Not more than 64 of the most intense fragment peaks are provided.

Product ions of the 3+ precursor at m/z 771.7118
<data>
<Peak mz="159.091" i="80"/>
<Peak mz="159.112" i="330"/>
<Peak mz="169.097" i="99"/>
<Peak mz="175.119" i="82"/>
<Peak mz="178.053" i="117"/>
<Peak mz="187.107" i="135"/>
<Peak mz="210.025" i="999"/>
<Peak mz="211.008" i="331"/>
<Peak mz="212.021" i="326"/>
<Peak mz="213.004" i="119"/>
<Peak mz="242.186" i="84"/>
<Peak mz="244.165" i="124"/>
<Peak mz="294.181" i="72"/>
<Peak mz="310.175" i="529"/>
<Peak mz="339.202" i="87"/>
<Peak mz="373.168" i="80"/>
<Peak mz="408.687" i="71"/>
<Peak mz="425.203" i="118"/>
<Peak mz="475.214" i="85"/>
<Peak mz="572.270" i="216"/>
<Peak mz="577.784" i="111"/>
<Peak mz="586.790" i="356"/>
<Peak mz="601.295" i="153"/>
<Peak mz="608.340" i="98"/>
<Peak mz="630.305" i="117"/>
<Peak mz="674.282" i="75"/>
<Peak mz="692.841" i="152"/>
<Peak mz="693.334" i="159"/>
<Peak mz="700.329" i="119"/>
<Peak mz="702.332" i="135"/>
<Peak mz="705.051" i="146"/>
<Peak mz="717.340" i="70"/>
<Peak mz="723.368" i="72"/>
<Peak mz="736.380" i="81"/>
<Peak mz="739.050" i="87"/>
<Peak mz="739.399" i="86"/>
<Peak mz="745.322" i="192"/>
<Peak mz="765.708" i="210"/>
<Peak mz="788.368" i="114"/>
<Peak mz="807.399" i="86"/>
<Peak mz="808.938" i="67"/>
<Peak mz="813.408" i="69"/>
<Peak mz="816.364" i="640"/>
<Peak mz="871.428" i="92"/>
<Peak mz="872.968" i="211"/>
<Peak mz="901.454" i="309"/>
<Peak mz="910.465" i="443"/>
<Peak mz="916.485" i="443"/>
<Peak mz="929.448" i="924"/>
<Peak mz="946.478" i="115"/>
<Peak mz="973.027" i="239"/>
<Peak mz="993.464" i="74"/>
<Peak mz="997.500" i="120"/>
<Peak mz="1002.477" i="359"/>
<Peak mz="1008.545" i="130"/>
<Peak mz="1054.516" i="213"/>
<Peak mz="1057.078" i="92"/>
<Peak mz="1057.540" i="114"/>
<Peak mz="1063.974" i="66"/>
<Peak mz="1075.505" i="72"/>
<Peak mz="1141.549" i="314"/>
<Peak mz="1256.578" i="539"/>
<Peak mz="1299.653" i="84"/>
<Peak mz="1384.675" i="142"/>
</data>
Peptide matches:
* ERDIC(+57.02)AALKDSGSPLQFDYK (0.99)
PTMs: carbamidomethylation on C5; Share of listed intensity explained: 60%; Bond coverage: 13 of 19; Source protein: Ribosomal RNA processing protein 1 homolog B (Rrp1b, Q91YK2); Protein positions: 275-294; Protein's organism: Mus musculus; Neutral mass: 2312.114 Da; Order not shown by the fragments: E1-A6, Y19-K20
Annotated peaks:
- y2, 310.175
- y3, 425.203
- y4, 572.270
- y5, 700.329
- y6, 813.408
- y7, 910.465
- y8, 997.500
- y9, 1054.516
- y10, 1141.549
- y11, 1256.578
- y12, 1384.675
- y12(2+), 692.841
- b6, 745.322
- b6(2+), 373.168
- b7, 816.364
- b7(2+), 408.687
- b8, 929.448
- b9, 1057.540
- b10(2+), 586.790
- b11(2+), 630.305
- b13(2+), 702.332
- b15(2+), 807.399
- b16(2+), 871.428
- b18(2+), 1002.477
- b10-H2O(2+), 577.784
- b18-H2O(2+), 993.464
- a6, 717.340
- a7, 788.368
- a8, 901.454
- parent-H2O(3+), 765.708
- int. LK, 242.186
- int. PLQ, 339.202
- int. PLQFD, 601.295
- y12(2+) 13C, 693.334

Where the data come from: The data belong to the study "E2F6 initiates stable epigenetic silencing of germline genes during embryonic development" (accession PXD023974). Derived from Mus musculus. The sample: strain: E14TG2a embryonic stem cells; material: nuclear extract; genotype: 3xHA-E2F6 expressing; treatment: anti-HA immunoprecipitation. Measurements were performed with Q Exactive Plus as the instrument.